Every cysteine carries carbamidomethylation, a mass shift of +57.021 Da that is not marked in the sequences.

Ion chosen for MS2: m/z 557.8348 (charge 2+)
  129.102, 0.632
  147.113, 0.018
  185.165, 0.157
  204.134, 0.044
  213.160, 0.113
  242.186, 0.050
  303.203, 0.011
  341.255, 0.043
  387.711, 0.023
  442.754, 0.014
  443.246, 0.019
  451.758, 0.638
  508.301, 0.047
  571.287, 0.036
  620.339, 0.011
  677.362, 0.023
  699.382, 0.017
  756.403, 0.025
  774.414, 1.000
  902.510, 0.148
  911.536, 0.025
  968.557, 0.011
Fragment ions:
129.102  y1-H2O
147.113  y1
185.165  a2
204.134  y2
213.160  b2
242.186  internal IK
303.203  y3
341.255  b3
387.711  y8++
443.246  y9-NH3++
451.758  y9++
508.301  y10++
571.287  internal PGGPYV
620.339  y6
677.362  y7
774.414  y8
902.510  y9
911.536  b9
968.557  b10
Possible identities:
1. VIKPGGPYVGK, secure, 99%
Modified residues: none
Elemental formula: C53H87N13O13
Monoisotopic mass: 1113.6546 Da
Error: +0.4 ppm
Share of listed intensity explained: 98%
Neutral mass: 1113.655 Da
Order not shown by the fragments: G6-Y8

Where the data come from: Recorded for this sample: run type: standard. Which fragmentation method? HCD. Source: synthetic peptides.